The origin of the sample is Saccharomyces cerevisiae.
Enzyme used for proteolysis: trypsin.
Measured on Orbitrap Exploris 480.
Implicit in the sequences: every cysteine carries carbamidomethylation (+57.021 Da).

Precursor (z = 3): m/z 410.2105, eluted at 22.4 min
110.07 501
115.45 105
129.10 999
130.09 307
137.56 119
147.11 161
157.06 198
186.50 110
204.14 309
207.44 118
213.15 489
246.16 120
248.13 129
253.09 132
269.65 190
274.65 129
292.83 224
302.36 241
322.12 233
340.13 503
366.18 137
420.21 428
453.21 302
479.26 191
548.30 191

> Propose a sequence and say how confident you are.
SDHIIDKSEGK 99%

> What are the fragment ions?
110.07 is imm. H, 129.10 is y1-H2O, 130.09 is y1-NH3, 147.11 is y1, 204.14 is y2, 253.09 is int. DH, 274.65 is y5++, 322.12 is b3-H2O, 340.13 is b3, 366.18 is int. DHI, 420.21 is y4, 453.21 is b4, 479.26 is int. DHII, 548.30 is y5

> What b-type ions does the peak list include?
b3 and b4.

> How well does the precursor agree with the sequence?
Calculation gives m/z 410.2105, hence an error of +0.1 ppm.

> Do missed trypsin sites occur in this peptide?
1 missed: after K7.